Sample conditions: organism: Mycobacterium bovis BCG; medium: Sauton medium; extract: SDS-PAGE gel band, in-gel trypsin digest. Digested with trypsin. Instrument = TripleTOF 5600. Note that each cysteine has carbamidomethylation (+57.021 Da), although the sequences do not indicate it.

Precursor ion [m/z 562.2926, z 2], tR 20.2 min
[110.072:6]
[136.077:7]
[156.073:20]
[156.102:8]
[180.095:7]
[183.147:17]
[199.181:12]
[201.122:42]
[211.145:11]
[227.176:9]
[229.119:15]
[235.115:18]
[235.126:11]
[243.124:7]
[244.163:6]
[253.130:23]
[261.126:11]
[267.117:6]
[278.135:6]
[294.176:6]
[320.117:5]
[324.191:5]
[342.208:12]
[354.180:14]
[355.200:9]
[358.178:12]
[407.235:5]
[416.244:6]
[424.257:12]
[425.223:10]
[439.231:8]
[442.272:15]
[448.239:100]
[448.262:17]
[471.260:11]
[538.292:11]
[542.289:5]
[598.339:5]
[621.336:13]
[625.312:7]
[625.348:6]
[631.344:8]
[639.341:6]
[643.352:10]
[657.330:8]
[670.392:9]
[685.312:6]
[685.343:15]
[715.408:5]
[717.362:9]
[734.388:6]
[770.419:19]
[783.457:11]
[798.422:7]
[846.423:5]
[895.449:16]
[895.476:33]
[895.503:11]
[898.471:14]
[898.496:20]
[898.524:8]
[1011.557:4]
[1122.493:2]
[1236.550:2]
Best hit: DIPLM[+15.9949]LATPH (confidence 99%)
Calculated mass: 1122.5743 Da | Error: -3.3 ppm | Intensity explained: 54% | Bond coverage: 8 of 9 | Observed mass: 1122.571 Da | Order not shown by the fragments: D1-I2
Assigned peaks: 110.072: imm. H, 156.073: y1, 183.147: internal IP-CO, 201.122: a2, 211.145: internal IP, 229.119: b2, 253.130: y2, 261.126: internal LM[+15.9949], 354.180: y3, 358.178: internal PLM[+15.9949], 416.244: y8-CH4SO++, 425.223: y4, 439.231: y8-H2O++, 448.239: y8++, 471.260: internal IPLM[+15.9949], 538.292: y5, 621.336: y6-CH4SO, 643.352: internal PLM[+15.9949]LAT, 685.343: y6, 770.419: b7, 798.422: y7, 895.476: y8